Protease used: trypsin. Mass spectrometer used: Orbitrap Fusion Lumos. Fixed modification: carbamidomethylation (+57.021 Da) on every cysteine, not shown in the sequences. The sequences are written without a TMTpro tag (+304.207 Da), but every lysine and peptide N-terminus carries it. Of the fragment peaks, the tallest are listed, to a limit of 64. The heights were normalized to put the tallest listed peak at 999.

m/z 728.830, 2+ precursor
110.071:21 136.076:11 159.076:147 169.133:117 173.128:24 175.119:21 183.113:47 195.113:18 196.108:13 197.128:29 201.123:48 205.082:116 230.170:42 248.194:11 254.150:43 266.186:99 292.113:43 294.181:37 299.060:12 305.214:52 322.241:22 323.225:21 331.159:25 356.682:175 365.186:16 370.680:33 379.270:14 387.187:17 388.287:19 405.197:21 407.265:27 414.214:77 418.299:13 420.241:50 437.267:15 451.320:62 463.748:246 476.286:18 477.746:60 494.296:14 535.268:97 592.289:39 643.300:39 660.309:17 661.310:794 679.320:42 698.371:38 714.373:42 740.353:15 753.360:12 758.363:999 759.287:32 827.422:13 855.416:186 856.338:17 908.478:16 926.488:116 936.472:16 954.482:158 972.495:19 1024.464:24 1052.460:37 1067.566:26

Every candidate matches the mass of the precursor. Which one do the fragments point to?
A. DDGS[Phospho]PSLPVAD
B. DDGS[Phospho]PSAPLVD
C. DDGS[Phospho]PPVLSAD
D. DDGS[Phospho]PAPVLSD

C: DDGS[Phospho]PPVLSAD. Counting the matched b and y ions gives 7 for A, 6 for B, 10 for C and 6 for D.

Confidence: high, 99%
Annotated peaks:
  758.363 b(5)-H3PO4
  661.310 b(4)-H3PO4
  855.416 b(6)-H3PO4
  954.482 b(7)-H3PO4
  159.076 int(SA)
  169.133 int(PV-CO)
  205.082 y(2)
  535.268 b(2)
  305.214 whole tag
  420.241 b(1)
  201.123 int(LS)
  183.113 int(LS-H2O)
  292.113 y(3)
  592.289 b(3)
  698.371 y(7)
  1052.460 b(7)
  294.181 int(PPV)
  759.287 b(4)
  197.128 int(PV)
  407.265 int(PPVL)
  1067.566 b(8)-H3PO4
  1024.464 a(7)
  173.128 int(LS-CO)
  405.197 y(4)
  195.113 int(PP)
  856.338 b(5)
  387.187 y(4)-H2O
  494.296 int(PPVLS)